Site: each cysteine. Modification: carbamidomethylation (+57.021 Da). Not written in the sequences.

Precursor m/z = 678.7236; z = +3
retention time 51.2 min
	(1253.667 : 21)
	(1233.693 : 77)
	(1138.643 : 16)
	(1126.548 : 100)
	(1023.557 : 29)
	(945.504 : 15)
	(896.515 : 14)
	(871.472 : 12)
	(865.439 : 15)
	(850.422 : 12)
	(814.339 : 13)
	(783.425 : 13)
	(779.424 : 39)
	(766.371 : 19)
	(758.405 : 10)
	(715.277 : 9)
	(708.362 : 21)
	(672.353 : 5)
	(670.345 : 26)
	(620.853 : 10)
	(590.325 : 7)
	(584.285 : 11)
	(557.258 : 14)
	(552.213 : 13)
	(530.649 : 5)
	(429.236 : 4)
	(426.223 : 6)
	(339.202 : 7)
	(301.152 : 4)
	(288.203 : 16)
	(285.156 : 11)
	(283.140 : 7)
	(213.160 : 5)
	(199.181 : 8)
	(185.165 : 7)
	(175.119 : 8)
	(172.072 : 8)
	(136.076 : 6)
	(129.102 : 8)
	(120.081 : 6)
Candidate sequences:
1. VLVNNLKDLELLLMHNR - confident
Precursor mass error: +1.7 ppm | Matched intensity: 20% | Backbone bonds with an ion: 9 of 16 | Protein: 60S ribosomal protein L32 (PPAR00522_LOCUS6170, A0A7S0UUS7) | Neutral mass: 2033.149 Da | Order taken from the database: V1-L2, V3-K7, L9-E10, H15-N16
Peak labels: y1 at 175.12, y3 at 426.22, y4 at 557.26, y5 at 670.35, y6 at 783.43, y10 at 1253.67, b2 at 213.16, b8 at 896.52, b10 at 1138.64, a2 at 185.17

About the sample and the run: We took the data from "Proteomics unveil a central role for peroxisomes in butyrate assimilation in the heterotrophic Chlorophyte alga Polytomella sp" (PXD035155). Biological source: Polytomella sp. SAG 198.80. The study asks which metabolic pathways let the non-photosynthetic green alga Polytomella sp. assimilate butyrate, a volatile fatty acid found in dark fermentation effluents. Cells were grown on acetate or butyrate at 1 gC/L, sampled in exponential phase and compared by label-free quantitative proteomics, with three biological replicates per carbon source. Experimental condition: strain: SAG 198.80; material: cells; medium: HBP medium with butyrate (1 gC/L); time: exponential growth phase. Proteins were cut into peptides with trypsin. Acquisition instrument: Q Exactive HF.